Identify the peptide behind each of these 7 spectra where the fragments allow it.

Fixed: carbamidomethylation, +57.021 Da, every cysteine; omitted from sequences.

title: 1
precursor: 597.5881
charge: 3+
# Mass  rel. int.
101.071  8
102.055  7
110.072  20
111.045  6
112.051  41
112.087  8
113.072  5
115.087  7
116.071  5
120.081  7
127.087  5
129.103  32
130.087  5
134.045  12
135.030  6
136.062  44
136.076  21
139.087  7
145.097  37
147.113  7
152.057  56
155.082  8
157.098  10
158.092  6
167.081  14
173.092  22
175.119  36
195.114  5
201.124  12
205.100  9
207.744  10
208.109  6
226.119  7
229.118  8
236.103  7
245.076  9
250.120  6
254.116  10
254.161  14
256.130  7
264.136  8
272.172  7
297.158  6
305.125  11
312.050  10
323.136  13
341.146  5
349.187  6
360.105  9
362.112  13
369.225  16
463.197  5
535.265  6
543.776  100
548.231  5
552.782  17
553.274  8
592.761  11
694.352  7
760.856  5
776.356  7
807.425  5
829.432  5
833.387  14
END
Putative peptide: TATMSDPRPGSS[+79.9663]GQYR
Chance of being right: 50%
Competing matches: TATMSDPRPGS[+79.9663]SGQYR 40%
Fragment assignments (first sequence):
y1 175.119
y10++ 592.761
b2 173.092
y1-NH3 158.092
y8-H3PO4 833.387
y10-H3PO4++ 543.776
y14-H3PO4++ 760.856
b2-H2O 155.082
b3-H2O 256.130
a2 145.097
imm. Q 101.071
imm. R-NH3 112.087
imm. Y 136.076

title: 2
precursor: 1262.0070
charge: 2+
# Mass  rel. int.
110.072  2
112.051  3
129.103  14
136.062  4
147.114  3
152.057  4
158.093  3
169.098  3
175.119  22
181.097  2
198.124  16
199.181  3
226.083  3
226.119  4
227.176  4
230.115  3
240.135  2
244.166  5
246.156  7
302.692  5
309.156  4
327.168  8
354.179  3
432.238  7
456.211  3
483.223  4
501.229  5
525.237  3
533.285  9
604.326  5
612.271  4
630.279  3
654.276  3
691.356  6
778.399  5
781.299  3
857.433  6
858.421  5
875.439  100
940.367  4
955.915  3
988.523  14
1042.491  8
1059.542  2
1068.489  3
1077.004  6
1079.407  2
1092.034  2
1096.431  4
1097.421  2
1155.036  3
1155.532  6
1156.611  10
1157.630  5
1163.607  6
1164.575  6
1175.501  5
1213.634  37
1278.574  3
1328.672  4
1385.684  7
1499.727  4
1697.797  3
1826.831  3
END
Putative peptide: S[+79.9663]SSKEES[+79.9663]ENGDGPALPSSATWAR
Chance of being right: 45%
Competing matches: SSS[+79.9663]KEES[+79.9663]ENGDGPALPSSATWAR 30%; SS[+79.9663]SKEES[+79.9663]ENGDGPALPSSATWAR 25%
Fragment assignments (first sequence):
y1 175.119
y2 246.156
y3 432.238
y4 533.285
y5 604.326
y6 691.356
y8 875.439
y9 988.523
y11 1156.611
y12 1213.634
y13 1328.672
y14 1385.684
y15 1499.727
y1-NH3 158.093
y8-H2O 857.433
y8-NH3 858.421
y17-H3PO4 1697.797
y18-H3PO4 1826.831
y20-H3PO4++ 1042.491
b5-H3PO4 501.229
b6-H3PO4 630.279
PA internal 169.098
GPA internal 226.119

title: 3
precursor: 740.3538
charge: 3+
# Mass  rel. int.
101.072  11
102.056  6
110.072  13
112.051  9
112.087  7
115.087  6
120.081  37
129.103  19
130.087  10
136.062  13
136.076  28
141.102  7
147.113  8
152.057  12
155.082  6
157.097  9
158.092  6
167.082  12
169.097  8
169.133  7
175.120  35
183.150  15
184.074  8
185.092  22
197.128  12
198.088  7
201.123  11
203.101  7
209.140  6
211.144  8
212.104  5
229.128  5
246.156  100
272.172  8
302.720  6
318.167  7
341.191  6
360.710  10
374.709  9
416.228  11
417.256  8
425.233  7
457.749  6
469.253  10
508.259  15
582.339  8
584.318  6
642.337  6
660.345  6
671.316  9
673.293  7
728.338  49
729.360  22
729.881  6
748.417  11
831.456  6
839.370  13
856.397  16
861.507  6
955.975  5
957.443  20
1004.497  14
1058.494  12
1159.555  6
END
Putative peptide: IPSRQPS[+79.9663]LTTTTQGYFDAR
Chance of being right: 95%
Competing matches: none
Order taken from the database: I1-P2, S3-Q5, P6-T9, F16-D17
Fragment assignments:
y1 175.120
y2 246.156
y4 508.259
y5 671.316
y6 728.338
y7 856.397
y8 957.443
y9 1058.494
y10 1159.555
b2 211.144
b5 582.339
y1-NH3 158.092
y2-NH3 229.128
y7-NH3 839.370
y17-H3PO4++ 955.975
y18-H3PO4++ 1004.497
b7-H3PO4 748.417
b7-H3PO4++ 374.709
b8-H3PO4 861.507
a2 183.150
PS-CO internal 157.097
PS-H2O internal 167.082
PS internal 185.092
TT internal 203.101
PSR internal 341.191
PSRQ internal 469.253
imm. Q 101.072
imm. R-NH3 112.087
imm. F 120.081
imm. Y 136.076

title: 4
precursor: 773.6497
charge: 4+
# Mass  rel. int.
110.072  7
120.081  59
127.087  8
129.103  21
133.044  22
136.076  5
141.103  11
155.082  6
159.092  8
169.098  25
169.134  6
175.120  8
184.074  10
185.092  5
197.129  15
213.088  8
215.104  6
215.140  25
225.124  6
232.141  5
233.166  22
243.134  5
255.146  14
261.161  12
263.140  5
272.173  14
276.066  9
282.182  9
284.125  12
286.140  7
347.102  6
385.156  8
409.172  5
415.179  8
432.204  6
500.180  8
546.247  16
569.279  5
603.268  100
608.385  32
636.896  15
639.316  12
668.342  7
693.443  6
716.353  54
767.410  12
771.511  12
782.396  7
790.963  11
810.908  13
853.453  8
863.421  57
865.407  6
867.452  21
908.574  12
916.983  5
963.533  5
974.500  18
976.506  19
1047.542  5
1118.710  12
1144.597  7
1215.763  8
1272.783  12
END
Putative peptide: KSEFFKPVWGEIDGLVDPALFIGNCPR
Chance of being right: 99%
Competing matches: none
Order taken from the database: K1-F5, P7-V8, W9-E11, I12-D13
Fragment assignments:
y1 175.120
y2 272.173
y3 432.204
y4 546.247
y5 603.268
y6 716.353
y7 863.421
y8 976.506
y9 1047.542
y10 1144.597
b5 639.316
b6 767.410
b8 963.533
b11++ 668.342
b13++ 782.396
b14++ 810.908
b15++ 867.452
b16++ 916.983
b17++ 974.500
y2-NH3 255.146
y3-NH3 415.179
PA-CO internal 141.103
PA internal 169.098
PV-CO internal 169.134
DP-CO internal 185.092
PV internal 197.129
DP internal 213.088
VD internal 215.104
EI-CO internal 215.140
EI-H2O internal 225.124
LF-CO internal 233.166
EI internal 243.134
LF internal 261.161
PAL internal 282.182
DPA internal 284.125
IDG internal 286.140
imm. F 120.081
imm. C(cam) 133.044
imm. W 159.092

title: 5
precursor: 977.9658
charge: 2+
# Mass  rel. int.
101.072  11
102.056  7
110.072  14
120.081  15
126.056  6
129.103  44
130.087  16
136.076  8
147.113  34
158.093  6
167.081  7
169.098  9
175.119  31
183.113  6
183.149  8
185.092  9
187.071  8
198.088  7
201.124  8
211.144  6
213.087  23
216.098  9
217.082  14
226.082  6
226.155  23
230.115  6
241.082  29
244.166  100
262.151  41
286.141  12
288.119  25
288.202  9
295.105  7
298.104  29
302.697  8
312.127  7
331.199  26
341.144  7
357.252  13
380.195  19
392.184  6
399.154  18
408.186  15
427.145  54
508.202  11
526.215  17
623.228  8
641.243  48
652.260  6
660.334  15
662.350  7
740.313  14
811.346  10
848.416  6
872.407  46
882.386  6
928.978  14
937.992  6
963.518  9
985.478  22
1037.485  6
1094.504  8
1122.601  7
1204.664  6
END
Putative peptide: SEAIASSRNS[+79.9663]PLSMLSPK
Chance of being right: 50%
Competing matches: SEAIAS[+79.9663]SRNSPLSMLSPK 20%; SEAIASS[+79.9663]RNSPLSMLSPK 15%
Fragment assignments (first sequence):
y1 147.113
y2 244.166
y3 331.199
y6 662.350
b2 217.082
b3 288.119
y1-H2O 129.103
y1-NH3 130.087
y2-H2O 226.155
b10-H3PO4 985.478
p-H3PO4++ 928.978
imm. E 102.056

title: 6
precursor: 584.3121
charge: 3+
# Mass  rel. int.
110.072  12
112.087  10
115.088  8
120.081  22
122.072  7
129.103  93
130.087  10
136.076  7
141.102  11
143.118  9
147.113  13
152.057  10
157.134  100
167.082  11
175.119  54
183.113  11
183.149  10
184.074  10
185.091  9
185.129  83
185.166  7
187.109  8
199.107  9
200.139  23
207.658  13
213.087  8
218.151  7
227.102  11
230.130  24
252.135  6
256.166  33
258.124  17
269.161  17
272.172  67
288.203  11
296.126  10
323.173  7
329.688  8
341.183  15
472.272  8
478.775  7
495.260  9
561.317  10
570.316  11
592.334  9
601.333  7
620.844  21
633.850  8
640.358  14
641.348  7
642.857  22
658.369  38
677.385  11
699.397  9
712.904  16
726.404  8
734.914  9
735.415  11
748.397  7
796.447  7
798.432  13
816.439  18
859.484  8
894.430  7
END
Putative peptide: ALALTSATKPTRTS[+79.9663]PR
Chance of being right: 50%
Competing matches: ALALTS[+79.9663]ATKPTRTSPR 20%; ALALT[+79.9663]SATKPTRTSPR 15%
Fragment assignments (first sequence):
y1 175.119
y2 272.172
y7 894.430
b2 185.129
b3 256.166
y6-H3PO4 699.397
y7-H3PO4 796.447
y11-H3PO4++ 592.334
y12-H3PO4++ 642.857
y14-H3PO4++ 734.914
a2 157.134
imm. R-NH3 112.087
y14-H3PO4++ iso1 735.415

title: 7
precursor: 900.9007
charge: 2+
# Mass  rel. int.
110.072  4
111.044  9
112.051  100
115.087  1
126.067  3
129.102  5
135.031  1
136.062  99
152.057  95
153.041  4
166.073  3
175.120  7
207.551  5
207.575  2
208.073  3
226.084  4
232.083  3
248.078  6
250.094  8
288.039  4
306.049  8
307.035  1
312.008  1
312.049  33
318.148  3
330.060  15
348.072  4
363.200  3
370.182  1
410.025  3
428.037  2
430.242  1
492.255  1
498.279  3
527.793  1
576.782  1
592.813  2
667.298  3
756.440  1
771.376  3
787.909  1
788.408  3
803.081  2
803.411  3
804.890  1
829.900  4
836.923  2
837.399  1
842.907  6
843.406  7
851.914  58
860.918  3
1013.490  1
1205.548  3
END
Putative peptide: S[+79.9663]GSRKPMTGETPETSR
Chance of being right: 50%
Competing matches: SGS[+79.9663]RKPMTGETPETSR 40%
Fragment assignments (first sequence):
y1 175.120
y3 363.200
y11 1205.548
b4-H3PO4 370.182
b5-H3PO4 498.279
b10-H3PO4 1013.490
p-H3PO4++ 851.914

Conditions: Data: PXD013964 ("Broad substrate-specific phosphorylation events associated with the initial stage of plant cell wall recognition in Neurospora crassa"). The biological source of the sample is Neurospora crassa. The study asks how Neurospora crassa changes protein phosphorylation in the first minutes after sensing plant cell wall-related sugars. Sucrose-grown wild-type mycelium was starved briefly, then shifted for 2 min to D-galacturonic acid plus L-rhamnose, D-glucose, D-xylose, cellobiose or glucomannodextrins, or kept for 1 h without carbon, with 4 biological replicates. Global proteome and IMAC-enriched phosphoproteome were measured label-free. The digestion used trypsin. Measurements were performed with Q Exactive as the instrument.